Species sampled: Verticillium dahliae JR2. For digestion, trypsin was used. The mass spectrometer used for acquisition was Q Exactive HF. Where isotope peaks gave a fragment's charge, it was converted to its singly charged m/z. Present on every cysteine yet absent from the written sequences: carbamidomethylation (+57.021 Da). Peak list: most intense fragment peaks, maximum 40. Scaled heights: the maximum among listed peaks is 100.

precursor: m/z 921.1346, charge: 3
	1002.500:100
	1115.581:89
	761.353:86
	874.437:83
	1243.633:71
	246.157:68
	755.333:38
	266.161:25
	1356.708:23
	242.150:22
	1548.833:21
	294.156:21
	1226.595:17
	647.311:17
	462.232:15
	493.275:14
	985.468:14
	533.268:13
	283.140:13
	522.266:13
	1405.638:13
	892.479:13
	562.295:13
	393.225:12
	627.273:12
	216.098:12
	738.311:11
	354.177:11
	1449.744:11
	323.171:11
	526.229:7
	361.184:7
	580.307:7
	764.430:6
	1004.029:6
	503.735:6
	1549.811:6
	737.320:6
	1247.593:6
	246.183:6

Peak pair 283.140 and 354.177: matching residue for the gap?
gap=71.037; residue=alanine (A); residue mass=71.037

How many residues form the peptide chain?
The peptide is 28 residues long.

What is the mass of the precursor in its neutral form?
2760.382 Da, which is the difference m/z − 1.00728 multiplied by 3.

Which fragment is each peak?
int. NT = 216.098, int. IQ = 242.150, y2 = 246.157, b4 = 283.140, int. PPQ = 323.171, b5 = 354.177, y3 = 361.184, y4 = 462.232, int. PPQGL = 493.275, int. PGAGEN = 526.229, y5 = 533.268, int. PPQGLS = 580.307, y6 = 647.311, b9-H2O = 737.320, b9-NH3 = 738.311, b9 = 755.333, y7 = 761.353, y8 = 874.437, y9-NH3 = 985.468, y9 = 1002.500, y19^2 = 1004.029, y10 = 1115.581, y11 = 1243.633, b14 = 1247.593, y12 = 1356.708

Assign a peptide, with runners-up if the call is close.
* GAPGAGENTPPQGLSAIQLQLNNATDAR	0.99